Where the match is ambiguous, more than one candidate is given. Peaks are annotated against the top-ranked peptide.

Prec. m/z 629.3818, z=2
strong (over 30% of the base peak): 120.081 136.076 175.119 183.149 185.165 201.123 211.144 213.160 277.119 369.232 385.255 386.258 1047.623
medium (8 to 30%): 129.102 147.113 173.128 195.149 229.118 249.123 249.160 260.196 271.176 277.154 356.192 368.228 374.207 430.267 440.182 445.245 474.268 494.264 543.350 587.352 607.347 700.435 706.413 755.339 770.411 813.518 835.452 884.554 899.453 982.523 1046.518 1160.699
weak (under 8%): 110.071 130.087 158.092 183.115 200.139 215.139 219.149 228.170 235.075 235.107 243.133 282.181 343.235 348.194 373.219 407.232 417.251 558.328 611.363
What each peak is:
183.149	a2
175.119	y1
211.144	b2
136.076	immonium Y
1047.623	y9
884.554	y8
700.435	y6
813.518	y7
587.352	y5
374.207	b3
445.245	b4
356.192	b3-H2O
474.268	y4
1160.699	y10
373.219	y3
348.194	int LYA
158.092	y1-NH3
558.328	b5
417.251	a4
Candidate: PLYALILTPTR
ID confidence: 50%
Runners-up: PLYALIITPTR, probability 50%
Mass alone cannot separate the I and L versions.

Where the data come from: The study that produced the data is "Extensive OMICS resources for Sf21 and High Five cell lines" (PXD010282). The study covers Spodoptera frugiperda and Trichoplusia ni. The sample: strain: Sf21; material: cells; extract: tryptic peptides, high pH reversed-phase prefractionated; method: MaxQuant Andromeda peak list, HCD FTMS. The proteins were cleaved with trypsin. Multiply charged fragments may be listed at their singly charged m/z, since the data were charge-deconvoluted.